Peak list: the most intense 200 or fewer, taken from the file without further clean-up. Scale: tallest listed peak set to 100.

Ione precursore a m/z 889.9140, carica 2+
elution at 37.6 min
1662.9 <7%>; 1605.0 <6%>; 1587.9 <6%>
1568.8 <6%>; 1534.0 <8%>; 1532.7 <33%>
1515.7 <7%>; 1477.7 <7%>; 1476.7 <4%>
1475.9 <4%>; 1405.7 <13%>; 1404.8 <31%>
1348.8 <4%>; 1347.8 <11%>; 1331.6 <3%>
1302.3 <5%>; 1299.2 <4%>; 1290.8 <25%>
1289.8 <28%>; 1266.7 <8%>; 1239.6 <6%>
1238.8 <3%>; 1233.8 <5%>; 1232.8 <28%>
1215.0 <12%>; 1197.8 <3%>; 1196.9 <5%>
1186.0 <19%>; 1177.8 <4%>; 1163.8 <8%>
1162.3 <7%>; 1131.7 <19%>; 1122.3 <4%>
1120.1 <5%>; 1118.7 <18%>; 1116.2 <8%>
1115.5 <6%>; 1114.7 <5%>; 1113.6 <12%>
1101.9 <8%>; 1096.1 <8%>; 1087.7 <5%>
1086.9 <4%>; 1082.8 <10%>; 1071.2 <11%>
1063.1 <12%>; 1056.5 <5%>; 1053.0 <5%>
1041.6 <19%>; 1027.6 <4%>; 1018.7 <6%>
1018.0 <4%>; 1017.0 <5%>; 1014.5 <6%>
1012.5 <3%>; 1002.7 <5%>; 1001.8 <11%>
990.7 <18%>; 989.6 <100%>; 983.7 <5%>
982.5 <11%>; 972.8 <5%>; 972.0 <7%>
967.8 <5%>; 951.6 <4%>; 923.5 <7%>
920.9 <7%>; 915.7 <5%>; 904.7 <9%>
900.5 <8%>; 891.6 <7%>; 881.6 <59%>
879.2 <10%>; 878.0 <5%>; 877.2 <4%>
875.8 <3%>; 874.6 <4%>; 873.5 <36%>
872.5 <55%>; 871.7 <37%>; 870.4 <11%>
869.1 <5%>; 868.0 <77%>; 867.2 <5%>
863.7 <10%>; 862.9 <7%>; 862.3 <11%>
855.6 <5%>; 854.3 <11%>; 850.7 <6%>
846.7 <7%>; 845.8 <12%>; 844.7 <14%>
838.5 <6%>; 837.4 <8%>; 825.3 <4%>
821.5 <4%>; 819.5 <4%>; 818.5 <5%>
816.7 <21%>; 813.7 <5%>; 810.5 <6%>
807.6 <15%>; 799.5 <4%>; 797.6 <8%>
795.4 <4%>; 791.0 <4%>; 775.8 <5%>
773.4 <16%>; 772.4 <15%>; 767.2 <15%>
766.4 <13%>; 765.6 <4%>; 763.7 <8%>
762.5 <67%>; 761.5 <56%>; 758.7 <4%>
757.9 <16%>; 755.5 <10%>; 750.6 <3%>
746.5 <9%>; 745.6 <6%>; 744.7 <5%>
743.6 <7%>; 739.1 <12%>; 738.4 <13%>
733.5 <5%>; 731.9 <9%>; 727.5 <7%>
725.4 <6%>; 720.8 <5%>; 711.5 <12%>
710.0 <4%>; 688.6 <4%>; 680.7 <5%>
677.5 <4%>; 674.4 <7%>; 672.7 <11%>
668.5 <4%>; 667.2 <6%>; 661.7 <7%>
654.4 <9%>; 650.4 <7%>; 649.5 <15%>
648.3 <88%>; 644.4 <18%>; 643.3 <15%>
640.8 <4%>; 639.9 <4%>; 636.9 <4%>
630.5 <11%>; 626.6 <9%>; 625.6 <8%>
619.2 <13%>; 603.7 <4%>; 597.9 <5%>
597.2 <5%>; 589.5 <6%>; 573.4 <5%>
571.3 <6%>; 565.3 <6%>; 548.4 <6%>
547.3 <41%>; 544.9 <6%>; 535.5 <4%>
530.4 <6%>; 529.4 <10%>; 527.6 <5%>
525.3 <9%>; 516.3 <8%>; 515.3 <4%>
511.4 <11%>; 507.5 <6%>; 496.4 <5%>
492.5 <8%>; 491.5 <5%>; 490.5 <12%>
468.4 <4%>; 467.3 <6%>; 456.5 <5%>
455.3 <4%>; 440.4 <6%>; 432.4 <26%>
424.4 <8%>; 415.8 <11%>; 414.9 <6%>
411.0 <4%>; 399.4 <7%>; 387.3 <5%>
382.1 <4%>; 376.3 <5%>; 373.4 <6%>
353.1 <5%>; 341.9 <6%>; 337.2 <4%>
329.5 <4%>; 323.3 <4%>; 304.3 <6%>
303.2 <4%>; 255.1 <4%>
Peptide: FVGADGNEVELTDEQR - firm, 99%
Modifications: none; Formula: C74H115N21O30; Calculated mass: 1777.8119 Da; Bond coverage: 12 of 15; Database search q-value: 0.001; Protein match: Centrosome-associated zinc finger protein Cp190 (Cp190, Q24478); Residues: 669-684
Annotated peaks: y2 (303.2); b3 (304.3); y3 (432.4); b5 (490.5); b5 13C (491.5); b6-H2O or y4-H2O (529.4); y4 (547.3); y4 13C (548.4); y5-H2O (630.5); b7-H2O (643.3); b7-NH3 (644.4); y5 (648.3); y5 13C (649.5); y13++ (738.4); y6 (761.5); a8 (762.5); y14++ (767.2); b8-H2O (772.4); b8-NH3 (773.4); y15++ (816.7); b9-NH3 or y7-H2O (872.5); y8 (989.6); y8 13C (990.7); b10 (1018.7); b11-H2O (1113.6); y9 (1118.7); b11 (1131.7); y10 or b12 (1232.8); y11 (1289.8); y11 13C (1290.8); b13 (1347.8); b13 13C (1348.8); y12 (1404.8); y12 13C (1405.7); y13 (1475.9); y14 (1532.7); b15-NH3 (1587.9)

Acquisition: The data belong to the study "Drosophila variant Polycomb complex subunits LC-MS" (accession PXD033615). The sample comes from Drosophila melanogaster. Formaldehyde-crosslinked nuclear extracts from 12-24 h embryos; tandem IgG and streptavidin affinity purification of tagged baits; on-bead trypsin digestion; C18 StageTip desalting; LC-MS/MS on Orbitrap Velos Pro, Elite or Exploris 480. Recorded for this sample: material: embryo nuclear extract; time: 12 to 24 h embryos; treatment: bait Jarid2; genotype: BioTAP-tagged transgenic line; method: BioTAP-XL affinity purification. The protein sample was treated with trypsin for digestion. The fragments were produced by CID. Fragment tolerance: 0.5 m/z.